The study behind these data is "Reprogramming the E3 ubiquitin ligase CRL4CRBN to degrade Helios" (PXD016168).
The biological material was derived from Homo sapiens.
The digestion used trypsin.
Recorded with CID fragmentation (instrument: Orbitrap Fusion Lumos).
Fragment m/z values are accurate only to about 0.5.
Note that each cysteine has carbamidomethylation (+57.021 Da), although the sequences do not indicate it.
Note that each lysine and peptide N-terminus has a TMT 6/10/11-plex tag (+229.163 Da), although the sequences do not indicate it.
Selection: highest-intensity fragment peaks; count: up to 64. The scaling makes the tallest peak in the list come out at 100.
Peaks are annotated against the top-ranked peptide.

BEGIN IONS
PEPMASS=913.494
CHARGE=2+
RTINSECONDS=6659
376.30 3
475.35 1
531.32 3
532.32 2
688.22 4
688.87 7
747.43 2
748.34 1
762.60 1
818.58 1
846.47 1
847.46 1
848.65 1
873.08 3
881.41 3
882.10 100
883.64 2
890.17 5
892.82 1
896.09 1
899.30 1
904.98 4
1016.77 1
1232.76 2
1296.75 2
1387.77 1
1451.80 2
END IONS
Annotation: 376.30 y1 +K, 475.35 y2 +V, 762.60 y5 +STV, 531.32 b2 +WD, 747.43 b4 +SE, 846.47 b5 +V
Leading candidate: WDSEVM[Oxidation]ASTVVK
Estimated probability: 90%
Competing matches: -
PTMs: oxidation on M6
Chemical formula: C75[13C]8H134N16[15N]2O25S
Theoretical neutral mass: 1824.9697 Da
Share of listed intensity explained: 7%
Bonds covered: 6 of 11
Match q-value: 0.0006
Protein's organism: Homo sapiens
Residues whose order the peaks leave open: W1-D2, S3-E4, M6-A7, S8-V10